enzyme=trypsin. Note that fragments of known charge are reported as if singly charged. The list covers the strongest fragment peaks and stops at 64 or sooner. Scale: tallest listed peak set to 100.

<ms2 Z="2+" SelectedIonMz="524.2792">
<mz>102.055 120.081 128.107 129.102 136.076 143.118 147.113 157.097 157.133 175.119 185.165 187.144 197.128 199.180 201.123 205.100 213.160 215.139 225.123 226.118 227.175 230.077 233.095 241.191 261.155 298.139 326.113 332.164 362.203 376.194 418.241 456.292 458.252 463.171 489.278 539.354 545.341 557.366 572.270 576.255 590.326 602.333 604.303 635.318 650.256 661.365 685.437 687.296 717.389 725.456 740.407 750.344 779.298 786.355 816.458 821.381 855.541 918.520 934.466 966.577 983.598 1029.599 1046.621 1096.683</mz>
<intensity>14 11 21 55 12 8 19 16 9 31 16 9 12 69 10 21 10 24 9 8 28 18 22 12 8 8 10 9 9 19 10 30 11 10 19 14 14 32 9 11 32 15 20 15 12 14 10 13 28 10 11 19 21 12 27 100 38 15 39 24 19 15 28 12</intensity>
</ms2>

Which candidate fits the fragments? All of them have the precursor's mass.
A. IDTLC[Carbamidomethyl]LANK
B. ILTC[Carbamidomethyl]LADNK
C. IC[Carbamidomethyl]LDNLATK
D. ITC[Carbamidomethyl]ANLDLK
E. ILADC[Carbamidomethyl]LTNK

E, sequence ILADC[Carbamidomethyl]LTNK. The matched b and y ions number 3 for A, 5 for B, 2 for C, 3 for D and 8 for E.

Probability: 0.99
Ion assignments: y1-H2O at 129.102, y1 at 147.113, a2 at 199.180, b2 at 227.175, y2 at 261.155, y3 at 362.203, y5 at 635.318, y6 at 750.344, y7 at 821.381, y8 at 934.466